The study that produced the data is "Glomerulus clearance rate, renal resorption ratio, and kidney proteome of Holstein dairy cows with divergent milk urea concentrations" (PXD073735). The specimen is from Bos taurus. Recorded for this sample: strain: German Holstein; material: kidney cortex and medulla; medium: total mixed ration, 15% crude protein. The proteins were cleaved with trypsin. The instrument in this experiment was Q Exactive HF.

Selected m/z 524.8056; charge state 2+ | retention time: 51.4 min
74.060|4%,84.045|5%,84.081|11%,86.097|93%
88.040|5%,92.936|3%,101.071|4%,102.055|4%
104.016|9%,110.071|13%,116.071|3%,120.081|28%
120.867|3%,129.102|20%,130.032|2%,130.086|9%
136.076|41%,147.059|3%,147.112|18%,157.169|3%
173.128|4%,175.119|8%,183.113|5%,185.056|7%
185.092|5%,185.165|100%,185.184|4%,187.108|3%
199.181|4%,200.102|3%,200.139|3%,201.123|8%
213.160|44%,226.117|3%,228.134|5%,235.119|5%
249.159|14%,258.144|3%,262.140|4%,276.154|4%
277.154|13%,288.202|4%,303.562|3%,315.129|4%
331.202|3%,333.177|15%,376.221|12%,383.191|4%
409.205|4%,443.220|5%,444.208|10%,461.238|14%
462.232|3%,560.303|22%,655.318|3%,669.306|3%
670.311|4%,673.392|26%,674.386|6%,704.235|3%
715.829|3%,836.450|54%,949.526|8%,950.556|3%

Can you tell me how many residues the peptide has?
It has 9 residues.

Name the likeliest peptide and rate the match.
VLYLVQGEK
Certainty: firm

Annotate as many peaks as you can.
84.045: imm(E-H2O); 84.081: imm(K-NH3); 86.097: imm(L/I); 101.071: imm(Q); 102.055: imm(E); 129.102: y1-H2O+; 130.086: y1-NH3+; 136.076: imm(Y); 147.112: y1+; 185.165: a2+; 200.139: int(VQ-CO); 213.160: b2+; 228.134: int(VQ); 249.159: int(LY-CO); 258.144: y2-H2O+; 276.154: y2+; 277.154: int(LY); 315.129: int(QGE); 333.177: y3+; 376.221: b3+; 443.220: y4-H2O+; 444.208: y4-NH3+; 461.238: y4+; 560.303: y5+; 673.392: y6+; 836.450: y7+; 949.526: y8+

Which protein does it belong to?
Dynactin subunit 4 (DCTN4, E1BBI8), residues 10 to 18.